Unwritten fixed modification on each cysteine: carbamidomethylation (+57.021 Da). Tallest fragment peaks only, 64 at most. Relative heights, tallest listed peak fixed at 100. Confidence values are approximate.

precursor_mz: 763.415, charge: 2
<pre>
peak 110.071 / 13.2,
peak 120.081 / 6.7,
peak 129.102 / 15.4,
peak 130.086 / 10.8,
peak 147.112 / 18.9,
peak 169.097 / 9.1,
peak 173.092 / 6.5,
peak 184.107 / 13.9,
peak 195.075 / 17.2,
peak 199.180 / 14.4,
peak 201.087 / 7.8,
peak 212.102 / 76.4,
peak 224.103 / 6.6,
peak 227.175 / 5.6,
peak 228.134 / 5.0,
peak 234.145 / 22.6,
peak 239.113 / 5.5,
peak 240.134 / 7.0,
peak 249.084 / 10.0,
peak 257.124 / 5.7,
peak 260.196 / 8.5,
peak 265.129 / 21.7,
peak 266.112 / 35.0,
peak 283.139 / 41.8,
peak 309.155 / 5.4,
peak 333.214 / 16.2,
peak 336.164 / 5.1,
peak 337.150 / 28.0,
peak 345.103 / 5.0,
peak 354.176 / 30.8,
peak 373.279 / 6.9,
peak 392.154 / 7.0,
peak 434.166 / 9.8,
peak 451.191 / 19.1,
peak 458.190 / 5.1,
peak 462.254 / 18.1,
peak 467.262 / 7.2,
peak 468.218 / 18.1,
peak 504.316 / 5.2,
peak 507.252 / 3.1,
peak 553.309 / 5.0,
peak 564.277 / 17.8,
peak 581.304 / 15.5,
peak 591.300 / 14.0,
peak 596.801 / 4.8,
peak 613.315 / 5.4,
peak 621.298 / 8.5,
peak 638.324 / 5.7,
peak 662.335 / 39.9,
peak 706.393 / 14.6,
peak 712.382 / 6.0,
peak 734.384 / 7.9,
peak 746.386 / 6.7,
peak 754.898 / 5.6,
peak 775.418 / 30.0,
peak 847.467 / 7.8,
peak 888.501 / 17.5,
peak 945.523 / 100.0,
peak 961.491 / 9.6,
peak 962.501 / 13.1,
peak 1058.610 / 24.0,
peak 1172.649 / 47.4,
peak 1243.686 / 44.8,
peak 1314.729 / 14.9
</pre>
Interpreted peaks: 129.102 [y1-H2O]; 130.086 [y1-NH3]; 147.112 [y1]; 169.097 [internal PA]; 173.092 [internal AE-CO]; 184.107 [a2]; 195.075 [b2-NH3]; 199.180 [internal LI-CO]; 201.087 [internal AE]; 212.102 [b2]; 227.175 [internal LI]; 228.134 [internal NL]; 234.145 [y2]; 240.134 [internal PAA]; 257.124 [internal AAN]; 265.129 [b3-H2O]; 266.112 [b3-NH3]; 283.139 [b3]; 333.214 [y3]; 336.164 [b4-H2O]; 337.150 [b4-NH3]; 354.176 [b4]; 451.191 [b5-NH3]; 462.254 [y4]; 467.262 [internal PAANL]; 468.218 [b5]; 553.309 [a6]; 564.277 [b6-NH3]; 581.304 [b6]; 591.300 [y5]; 621.298 [b7-NH3]; 638.324 [b7]; 662.335 [y6]; 706.393 [y14(2+)]; 734.384 [b8-NH3]; 754.898 [precursor-NH3(2+)]; 775.418 [y7]; 847.467 [b9-NH3]; 888.501 [y8]; 945.523 [y9]; 1058.610 [y10]; 1172.649 [y11]; 1243.686 [y12]; 1314.729 [y13]
Likeliest peptide: NPAANLGLIAEEVSK
Confidence in the match: near certain
Elemental formula: C66H112N18O23
Monoisotopic mass: 1524.8148 Da
Matched intensity: 86%
Bonds covered: 14 of 14
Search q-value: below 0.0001
Protein match: Very long-chain specific acyl-CoA dehydrogenase, mitochondrial (A0A7M7G2G8)
Location: 473-487
Taxon: Nasonia vitripennis
Residues whose order the peaks leave open: none

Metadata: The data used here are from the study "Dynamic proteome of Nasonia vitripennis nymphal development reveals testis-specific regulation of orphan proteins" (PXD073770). This sample is of Nasonia vitripennis origin. Proteins were cut into peptides with trypsin. The instrument in this experiment was Q Exactive HF.